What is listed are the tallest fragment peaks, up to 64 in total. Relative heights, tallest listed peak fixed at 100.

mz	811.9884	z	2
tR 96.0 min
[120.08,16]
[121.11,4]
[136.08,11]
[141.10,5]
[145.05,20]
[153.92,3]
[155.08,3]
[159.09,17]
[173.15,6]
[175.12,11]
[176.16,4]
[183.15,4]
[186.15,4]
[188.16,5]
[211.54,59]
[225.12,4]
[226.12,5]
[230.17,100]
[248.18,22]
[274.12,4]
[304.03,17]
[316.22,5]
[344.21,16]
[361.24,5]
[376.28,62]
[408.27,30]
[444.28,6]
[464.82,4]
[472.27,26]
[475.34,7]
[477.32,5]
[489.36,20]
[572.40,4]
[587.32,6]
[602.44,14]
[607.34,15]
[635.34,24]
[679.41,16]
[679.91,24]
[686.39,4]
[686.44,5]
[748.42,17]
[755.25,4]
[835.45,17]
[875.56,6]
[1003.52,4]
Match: (tmt)-NQYLSWLIK(tmt) (confident, 99%)
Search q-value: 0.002 | Neutral mass: 1621.962 Da | Residues whose order the peaks leave open: none
Labelled peaks: 230.17: cleaved tag, 376.28: y1+, 472.27: b2+, 635.34: b3+, 489.36: y2+, 748.42: b4+, 159.09: Imm-W, 835.45: b5+, 344.21: b1+, 607.34: a3+, 602.44: y3+, 136.08: Imm-Y, 444.28: a2+, 875.56: y5+, 316.22: a1+, 1003.52: b6-H2O+

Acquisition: The analysed material came from Mus musculus. The sample: material: liver. Digestion was done with trypsin. The instrument in this experiment was Q Exactive HF.